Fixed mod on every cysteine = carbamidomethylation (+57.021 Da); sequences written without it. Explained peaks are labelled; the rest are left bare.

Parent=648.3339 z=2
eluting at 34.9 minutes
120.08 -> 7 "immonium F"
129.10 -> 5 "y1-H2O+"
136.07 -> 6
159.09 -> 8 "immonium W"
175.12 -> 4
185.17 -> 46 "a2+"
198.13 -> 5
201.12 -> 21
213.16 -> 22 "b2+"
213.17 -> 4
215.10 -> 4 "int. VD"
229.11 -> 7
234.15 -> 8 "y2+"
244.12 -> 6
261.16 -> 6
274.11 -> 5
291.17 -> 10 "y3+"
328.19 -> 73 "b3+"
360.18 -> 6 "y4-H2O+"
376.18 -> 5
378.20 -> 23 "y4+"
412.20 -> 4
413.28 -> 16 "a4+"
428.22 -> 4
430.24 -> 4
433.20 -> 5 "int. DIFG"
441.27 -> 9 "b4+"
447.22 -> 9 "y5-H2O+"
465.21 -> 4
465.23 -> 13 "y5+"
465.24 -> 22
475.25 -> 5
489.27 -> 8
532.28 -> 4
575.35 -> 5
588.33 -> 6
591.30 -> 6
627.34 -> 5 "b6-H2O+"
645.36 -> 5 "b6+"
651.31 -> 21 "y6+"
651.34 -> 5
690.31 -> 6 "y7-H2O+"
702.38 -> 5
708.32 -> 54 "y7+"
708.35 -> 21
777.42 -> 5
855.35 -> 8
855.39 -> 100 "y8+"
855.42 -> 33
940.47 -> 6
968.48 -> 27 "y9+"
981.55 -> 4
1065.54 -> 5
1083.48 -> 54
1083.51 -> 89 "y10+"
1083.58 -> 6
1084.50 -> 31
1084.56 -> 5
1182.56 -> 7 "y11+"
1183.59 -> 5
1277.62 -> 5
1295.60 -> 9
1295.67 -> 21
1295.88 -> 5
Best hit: LVDIFGWSSGSK
ID confidence: high, 99%
Modifications: none
Calculated mass: 1294.6558 Da
Mass error: -1.9 ppm
Intensity explained: 61%
Backbone bonds with an ion: 10 of 11
Order not shown by the fragments: S11-K12

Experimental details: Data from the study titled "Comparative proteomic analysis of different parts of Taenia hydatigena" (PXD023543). Sample species: Taenia hydatigena. Digest: trypsin. Mass spectrometer: TripleTOF 5600.